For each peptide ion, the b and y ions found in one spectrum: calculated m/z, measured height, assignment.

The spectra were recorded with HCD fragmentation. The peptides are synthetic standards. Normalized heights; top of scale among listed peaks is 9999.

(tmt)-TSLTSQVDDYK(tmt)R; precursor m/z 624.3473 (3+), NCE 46
175.1190	8398 y1
266.6920	300 y2^2
331.2179	3899 b1
348.2237	6298 y3^2
405.7372	3000 y4^2
418.2499	9999 b2
463.2507	200 y5^2
531.3340	7900 b3
620.3302	600 y8^2
632.3817	5200 b4
670.8540	400 y9^2
695.4402	3200 y3
719.4137	2500 b5
727.3961	200 y10^2
770.9120	300 y11^2
810.4671	2199 y4
847.4723	1899 b6
848.9615	300 b11^2
925.4941	800 y5
946.5406	400 b7
1024.5625	900 y6
1061.5676	600 b8
1152.6211	400 y7
1176.5946	1000 b9
1239.6531	1100 y8
1340.7008	1000 y9
1453.7848	200 y10

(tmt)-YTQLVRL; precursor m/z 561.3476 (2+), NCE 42
132.1019	600 y1
288.2030	1000 y2
365.2345	1700 y6^2
387.2714	1000 y3
393.2336	2300 b1
494.2812	2700 b2
495.8003	1200 b6^2
500.3555	500 y4
622.3398	9999 b3
628.4141	600 y5
729.4617	2099 y6
735.4238	6899 b4
834.4922	1899 b5

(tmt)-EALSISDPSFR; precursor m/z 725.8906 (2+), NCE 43
175.1190	3100 y1
322.1874	600 y2
359.2128	3501 b1
409.2194	300 y3
430.2499	3200 b2
506.2722	9999 y4
543.3340	1600 b3
630.3660	1600 b4
743.4501	200 b5
830.4821	200 b6
945.5090	600 b7

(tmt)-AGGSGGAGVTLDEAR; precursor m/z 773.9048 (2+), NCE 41
175.1190	6298 y1
246.1561	8798 y2
301.2073	3300 b1
358.2288	1400 b2
375.1987	9999 y3
415.2502	1400 b3
490.2256	1100 y4
502.2823	1100 b4
559.3038	900 b5
603.3097	500 y5
616.3252	2700 b6
687.3623	3000 b7
704.3574	600 y6
744.3838	7597 b8
803.4258	200 y7
843.4522	3300 b9
860.4472	900 y8
931.4843	500 y9
944.4999	2199 b10
988.5058	600 y10
1045.5272	1200 y11
1057.5840	400 b11
1132.5593	700 y12
1172.6108	2800 b12
1189.5808	800 y13
1246.6022	2300 y14
1301.6534	700 b13

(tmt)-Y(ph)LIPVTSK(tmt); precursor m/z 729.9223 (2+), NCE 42
376.2757	2400 y1
463.3078	2600 y2
473.1999	9599 b1
564.3555	3798 y3
586.2839	9599 b2
663.4238	800 y4
699.3680	6098 b3
760.4766	9999 y5
796.4208	200 b4
873.5607	900 y6
895.4892	500 b5
986.6448	400 y7

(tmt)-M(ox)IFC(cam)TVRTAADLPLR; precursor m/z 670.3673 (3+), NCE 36
175.1190	4101 y1
385.2558	769 y3
490.2897	256 b2
498.3398	9999 y4
556.3328	256 y10^2
613.3668	513 y5
637.3581	513 b3
684.4039	769 y6
755.4410	1025 y7
756.3810	3076 b11^2
760.4061	513 y13^2
812.9230	769 b12^2
816.9481	769 y14^2
856.4887	1282 y8
898.4364	256 b5
917.9915	256 b14^2

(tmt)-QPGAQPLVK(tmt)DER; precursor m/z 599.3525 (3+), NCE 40
175.1190	4199 y1
304.1616	9999 y2
358.2288	7001 b1
419.1885	300 y3
438.2610	100 y5^2
512.3030	1700 b3
543.3295	1000 y7^2
583.3401	2199 b4
607.3588	200 y8^2
642.8773	200 y9^2
671.3880	500 y10^2
711.3987	2600 b5
719.9144	4399 y11^2
746.9481	1800 b10^2
776.4464	500 y4
811.4693	500 b11^2
875.5148	600 y5
921.5355	300 b7
988.5989	400 y6
1020.6039	300 b8
1085.6516	2600 y7
1213.7102	200 y8
1341.7688	300 y10
1438.8215	600 y11

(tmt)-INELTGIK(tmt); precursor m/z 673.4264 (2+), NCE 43
343.2543	7099 b1
376.2757	9999 y1
457.2972	4799 b2
489.3598	1800 y2
546.3813	5297 y3
586.3398	9301 b3
647.4290	4399 y4
699.4238	3401 b4
760.5130	1999 y5
800.4716	2099 b5
857.4930	3100 b6
889.5556	600 y6
970.5771	1000 b7
1003.5985	1500 y7

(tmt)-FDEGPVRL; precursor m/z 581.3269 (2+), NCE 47
132.1019	300 y1
271.1765	3000 y5^2
288.2030	800 y2
377.2386	1800 b1
387.2714	200 y3
484.3242	500 y4
492.2656	7797 b2
515.7796	100 b7^2
541.3456	3300 y5
621.3082	3401 b3
670.3882	2800 y6
678.3297	9999 b4
775.3824	600 b5
785.4152	300 y7

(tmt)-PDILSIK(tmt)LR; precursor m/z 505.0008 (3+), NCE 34
175.1190	3798 y1
288.2030	300 y2
323.2341	100 y3^2
379.7761	200 y4^2
423.2921	400 y5^2
442.2499	5297 b2
479.8342	500 y6^2
536.3762	9999 y7^2
555.3340	2300 b3
593.8896	500 y8^2
613.3997	3601 b7^2
645.4609	100 y3
668.4180	700 b4
669.9417	3100 b8^2
755.4501	700 b5
845.5770	300 y5
958.6611	200 y6
1186.7721	100 y8

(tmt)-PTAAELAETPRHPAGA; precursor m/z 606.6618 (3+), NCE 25
147.0764	200 y2
218.1135	600 y3
315.1663	7402 y4
353.1932	2099 y7^2
403.7170	2500 y8^2
468.2383	1300 y9^2
499.3078	800 b3
503.7569	1300 y10^2
560.2989	1500 y11^2
570.3448	1899 b4
660.3387	300 y13^2
683.8801	1800 b11^2
699.3875	7797 b5
705.3791	6601 y7
752.4095	9999 b12^2
806.4268	2099 y8
812.4716	2500 b6
883.5087	1200 b7
935.4694	2099 y9
1006.5065	1300 y10
1012.5513	900 b8
1113.5989	300 b9

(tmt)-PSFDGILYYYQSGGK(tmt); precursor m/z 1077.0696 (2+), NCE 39
376.2757	3401 y1
414.2550	2600 b2
433.2972	2400 y2
490.3187	3701 y3
561.3234	1400 b3
577.3507	5200 y4
676.3503	9999 b4
705.4092	2600 y5
733.3718	4399 b5
846.4559	5097 b6
868.4726	3501 y6
959.5400	4099 b7
1031.5359	2600 y7
1122.6033	2099 b8
1194.5992	1800 y8
1285.6666	1000 b9
1307.6833	1400 y9
1420.7673	300 y10
1448.7300	300 b10
1477.7888	1400 y11